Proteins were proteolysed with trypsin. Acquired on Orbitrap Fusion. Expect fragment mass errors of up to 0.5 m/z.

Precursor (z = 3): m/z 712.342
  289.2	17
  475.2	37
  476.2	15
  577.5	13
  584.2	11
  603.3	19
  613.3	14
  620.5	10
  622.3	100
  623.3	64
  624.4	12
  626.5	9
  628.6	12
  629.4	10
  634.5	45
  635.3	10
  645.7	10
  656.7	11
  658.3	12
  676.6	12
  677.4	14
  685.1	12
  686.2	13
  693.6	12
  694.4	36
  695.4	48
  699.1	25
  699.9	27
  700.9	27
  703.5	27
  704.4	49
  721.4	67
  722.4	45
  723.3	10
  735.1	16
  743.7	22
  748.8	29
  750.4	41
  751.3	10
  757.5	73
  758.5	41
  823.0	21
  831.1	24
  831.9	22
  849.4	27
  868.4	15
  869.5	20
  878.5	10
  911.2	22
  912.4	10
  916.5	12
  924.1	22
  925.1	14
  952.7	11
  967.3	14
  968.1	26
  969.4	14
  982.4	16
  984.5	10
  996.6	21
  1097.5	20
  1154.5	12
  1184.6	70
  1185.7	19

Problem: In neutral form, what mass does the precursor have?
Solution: 2134.004 Da, from (m/z − 1.00728) × 3.

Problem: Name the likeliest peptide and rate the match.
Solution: AMEVTHELGGQNFVFWGGR
P(correct): 99%
Lower-ranked matches: none

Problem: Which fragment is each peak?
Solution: 289.2 is y3 | 475.2 is y4 | 476.2 is y4 isotope | 577.5 is b11++ | 584.2 is y10++ | 622.3 is y5 | 634.5 is b12++ | 721.4 is y6 | 757.5 is b14++ | 831.1 is b15++ | 868.4 is y7 | 924.1 is b16++ | 952.7 is b17++ | 982.4 is y8